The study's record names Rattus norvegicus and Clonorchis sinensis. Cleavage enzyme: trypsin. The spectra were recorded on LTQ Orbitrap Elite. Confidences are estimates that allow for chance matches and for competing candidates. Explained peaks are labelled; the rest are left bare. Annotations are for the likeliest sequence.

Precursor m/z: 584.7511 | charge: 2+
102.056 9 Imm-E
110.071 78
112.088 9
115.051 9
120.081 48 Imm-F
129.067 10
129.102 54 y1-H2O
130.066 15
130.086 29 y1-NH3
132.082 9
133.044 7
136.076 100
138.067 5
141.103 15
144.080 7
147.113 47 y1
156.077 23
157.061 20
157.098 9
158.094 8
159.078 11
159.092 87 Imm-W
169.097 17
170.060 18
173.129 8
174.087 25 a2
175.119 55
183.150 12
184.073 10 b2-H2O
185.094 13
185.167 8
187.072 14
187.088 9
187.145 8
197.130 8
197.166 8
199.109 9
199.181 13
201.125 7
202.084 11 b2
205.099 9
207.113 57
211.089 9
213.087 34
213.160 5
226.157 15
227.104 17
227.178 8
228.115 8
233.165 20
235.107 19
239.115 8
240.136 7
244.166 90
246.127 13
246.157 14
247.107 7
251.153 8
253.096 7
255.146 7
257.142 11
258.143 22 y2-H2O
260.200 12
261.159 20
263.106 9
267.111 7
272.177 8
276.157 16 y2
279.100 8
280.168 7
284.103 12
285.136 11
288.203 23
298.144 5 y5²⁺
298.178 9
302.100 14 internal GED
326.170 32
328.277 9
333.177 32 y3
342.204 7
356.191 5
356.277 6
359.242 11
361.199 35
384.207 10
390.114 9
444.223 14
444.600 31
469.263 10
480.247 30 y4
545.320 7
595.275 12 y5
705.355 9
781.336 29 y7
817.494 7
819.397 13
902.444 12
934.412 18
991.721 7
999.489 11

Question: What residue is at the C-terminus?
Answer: K, lysine.

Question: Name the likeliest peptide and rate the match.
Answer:
  NSWGEDFGEK: confident

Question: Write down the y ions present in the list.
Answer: y1, y2, y3, y4, y5 and y7.

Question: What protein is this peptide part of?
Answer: Cysteine proteinase 1 (Q86C55, Clonorchis sinensis), residues 293 to 302.

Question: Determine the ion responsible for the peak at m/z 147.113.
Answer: The peak at m/z 147.113 belongs to y1, i.e. the last residue (K), charge 1+.

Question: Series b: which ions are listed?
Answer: b2.